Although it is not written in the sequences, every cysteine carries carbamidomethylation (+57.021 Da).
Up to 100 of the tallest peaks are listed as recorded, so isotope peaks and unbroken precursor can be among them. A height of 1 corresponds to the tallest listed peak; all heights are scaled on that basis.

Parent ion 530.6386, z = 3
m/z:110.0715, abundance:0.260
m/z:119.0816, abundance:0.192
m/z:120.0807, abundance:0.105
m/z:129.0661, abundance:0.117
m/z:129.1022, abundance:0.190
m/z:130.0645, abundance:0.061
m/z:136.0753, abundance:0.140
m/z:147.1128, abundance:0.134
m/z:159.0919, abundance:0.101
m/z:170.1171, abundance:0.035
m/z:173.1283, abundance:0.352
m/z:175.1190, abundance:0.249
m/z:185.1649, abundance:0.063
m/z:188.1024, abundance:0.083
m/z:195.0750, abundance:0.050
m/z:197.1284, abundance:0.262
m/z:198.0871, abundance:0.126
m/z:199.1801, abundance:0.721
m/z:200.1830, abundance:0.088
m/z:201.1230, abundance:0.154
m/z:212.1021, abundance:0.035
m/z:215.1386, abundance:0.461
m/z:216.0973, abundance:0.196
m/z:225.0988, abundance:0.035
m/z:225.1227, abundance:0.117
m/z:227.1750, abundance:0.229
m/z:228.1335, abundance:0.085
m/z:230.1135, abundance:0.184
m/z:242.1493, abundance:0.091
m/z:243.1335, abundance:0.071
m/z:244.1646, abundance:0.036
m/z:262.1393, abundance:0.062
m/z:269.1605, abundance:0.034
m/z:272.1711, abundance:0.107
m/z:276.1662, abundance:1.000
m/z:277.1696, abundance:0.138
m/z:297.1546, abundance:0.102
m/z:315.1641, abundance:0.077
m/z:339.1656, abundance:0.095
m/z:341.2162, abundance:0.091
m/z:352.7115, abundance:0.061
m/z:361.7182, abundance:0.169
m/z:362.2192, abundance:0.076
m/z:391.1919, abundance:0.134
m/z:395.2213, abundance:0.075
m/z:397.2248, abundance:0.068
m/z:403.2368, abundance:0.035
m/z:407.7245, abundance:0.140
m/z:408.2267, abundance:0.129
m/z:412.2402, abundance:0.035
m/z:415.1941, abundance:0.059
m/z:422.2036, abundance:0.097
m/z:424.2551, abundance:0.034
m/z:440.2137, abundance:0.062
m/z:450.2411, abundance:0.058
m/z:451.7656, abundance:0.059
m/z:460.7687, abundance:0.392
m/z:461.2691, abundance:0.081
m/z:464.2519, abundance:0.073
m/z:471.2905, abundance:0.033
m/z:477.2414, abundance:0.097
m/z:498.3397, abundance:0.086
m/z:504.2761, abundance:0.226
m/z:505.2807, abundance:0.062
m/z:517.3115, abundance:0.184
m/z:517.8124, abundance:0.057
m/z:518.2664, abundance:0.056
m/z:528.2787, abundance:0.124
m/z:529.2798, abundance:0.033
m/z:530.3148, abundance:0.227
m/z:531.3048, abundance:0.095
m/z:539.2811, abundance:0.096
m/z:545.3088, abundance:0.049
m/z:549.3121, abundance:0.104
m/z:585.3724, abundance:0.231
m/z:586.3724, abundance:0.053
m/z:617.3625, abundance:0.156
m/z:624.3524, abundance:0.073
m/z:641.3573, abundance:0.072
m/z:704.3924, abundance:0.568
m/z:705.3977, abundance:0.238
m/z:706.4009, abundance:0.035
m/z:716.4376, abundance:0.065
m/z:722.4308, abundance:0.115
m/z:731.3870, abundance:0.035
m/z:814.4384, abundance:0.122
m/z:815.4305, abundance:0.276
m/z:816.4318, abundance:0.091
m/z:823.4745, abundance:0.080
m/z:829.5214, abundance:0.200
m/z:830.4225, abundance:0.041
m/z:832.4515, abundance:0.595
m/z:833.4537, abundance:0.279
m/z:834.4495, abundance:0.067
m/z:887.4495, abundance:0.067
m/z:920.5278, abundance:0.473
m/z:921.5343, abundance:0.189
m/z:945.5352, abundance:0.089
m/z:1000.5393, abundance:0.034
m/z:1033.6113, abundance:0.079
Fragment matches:
175.1190 y1
272.1711 y2
498.3397 y4
585.3724 y5
722.4308 y6
361.7182 y6++
823.4745 y7
412.2402 y7++
920.5278 y8
460.7687 y8++
1033.6113 y9
517.3115 y9++
617.3625 y11++
243.1335 b2
352.7115 y6-H2O++
403.2368 y7-H2O++
451.7656 y8-H2O++
225.1227 b2-H2O
339.1656 b3-H2O
440.2137 b4-H2O
539.2811 b5-H2O
215.1386 a2
297.1546 internal-NTV-H2O
315.1641 internal-NTV
110.0715 immonium H
362.2192 y6++ isotope
461.2691 y8++ isotope
517.8124 y9++ isotope
586.3724 y5 isotope
921.5343 y8 isotope
Peptide: EINTVLPTHSIIPR - 0.99
Elemental formula: C71H120N20O21; Theoretical neutral mass: 1588.8937 Da; Error: +0.2 ppm; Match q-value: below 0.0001; Protein match: Nitric oxide-associated protein 1 (Noa1, Q9JJG9); Species: Mus musculus

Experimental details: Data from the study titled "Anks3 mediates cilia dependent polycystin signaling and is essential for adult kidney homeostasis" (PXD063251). The sample under study is from Mus musculus. Sample conditions: strain: Pkd1 flox/flox; Pax8rtTA; TetOCre; material: primary kidney cell culture; extract: anti-Anks3 immunoprecipitate, 75 kDa gel band. Digest: trypsin. MS instrument: Q Exactive Plus.